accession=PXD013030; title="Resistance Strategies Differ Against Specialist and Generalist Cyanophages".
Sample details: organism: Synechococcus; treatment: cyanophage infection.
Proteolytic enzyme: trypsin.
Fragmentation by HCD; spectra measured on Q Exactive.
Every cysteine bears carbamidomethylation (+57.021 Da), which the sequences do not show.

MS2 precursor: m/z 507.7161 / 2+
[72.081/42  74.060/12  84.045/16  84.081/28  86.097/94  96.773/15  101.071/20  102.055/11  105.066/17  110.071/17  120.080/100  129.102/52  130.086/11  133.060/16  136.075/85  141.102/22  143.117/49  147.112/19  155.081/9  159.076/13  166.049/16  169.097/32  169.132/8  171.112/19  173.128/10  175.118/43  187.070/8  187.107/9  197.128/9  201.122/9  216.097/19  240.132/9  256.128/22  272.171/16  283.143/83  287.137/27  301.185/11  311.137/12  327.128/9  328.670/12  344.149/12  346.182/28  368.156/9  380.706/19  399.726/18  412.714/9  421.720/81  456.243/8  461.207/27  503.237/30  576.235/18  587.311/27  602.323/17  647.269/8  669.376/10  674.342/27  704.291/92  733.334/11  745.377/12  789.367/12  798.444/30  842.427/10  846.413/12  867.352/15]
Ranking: {"FYGADN[Deamidated]GNR": "95%"}
Modified residues: deamidation on N6; Precursor mass error: -2.6 ppm; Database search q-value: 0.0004; Measured neutral mass: 1013.418 Da
Identified fragments: 120.080 [F immonium]; 136.075 [Y immonium]; 175.118 [y1]; 283.143 [a2]; 311.137 [b2]; 346.182 [y3]; 368.156 [b3]; 461.207 [y4]; 576.235 [y5]; 647.269 [y6]; 704.291 [y7]; 867.352 [y8]